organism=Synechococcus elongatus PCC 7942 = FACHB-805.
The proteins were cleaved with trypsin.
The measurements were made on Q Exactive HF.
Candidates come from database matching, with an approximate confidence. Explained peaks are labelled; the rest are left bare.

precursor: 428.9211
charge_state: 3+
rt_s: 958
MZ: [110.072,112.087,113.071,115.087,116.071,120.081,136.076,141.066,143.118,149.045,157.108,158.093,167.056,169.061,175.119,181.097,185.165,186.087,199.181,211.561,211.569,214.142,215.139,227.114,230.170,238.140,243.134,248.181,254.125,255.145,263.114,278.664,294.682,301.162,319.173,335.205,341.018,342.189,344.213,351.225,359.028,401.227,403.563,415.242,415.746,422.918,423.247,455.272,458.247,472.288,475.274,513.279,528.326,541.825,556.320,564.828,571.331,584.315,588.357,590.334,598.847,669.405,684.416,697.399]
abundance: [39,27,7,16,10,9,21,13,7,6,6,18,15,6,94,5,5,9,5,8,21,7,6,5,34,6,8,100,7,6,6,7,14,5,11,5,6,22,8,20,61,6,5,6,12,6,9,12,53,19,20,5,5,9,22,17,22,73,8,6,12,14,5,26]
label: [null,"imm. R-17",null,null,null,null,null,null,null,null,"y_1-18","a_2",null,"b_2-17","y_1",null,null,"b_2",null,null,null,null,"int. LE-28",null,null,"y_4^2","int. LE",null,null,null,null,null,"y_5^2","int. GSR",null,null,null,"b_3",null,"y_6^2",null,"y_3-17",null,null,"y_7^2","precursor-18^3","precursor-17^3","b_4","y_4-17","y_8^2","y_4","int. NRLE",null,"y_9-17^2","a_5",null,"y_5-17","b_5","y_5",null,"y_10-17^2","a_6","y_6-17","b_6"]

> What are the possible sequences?
ANRLELLGSRR
Certainty: confident, 99%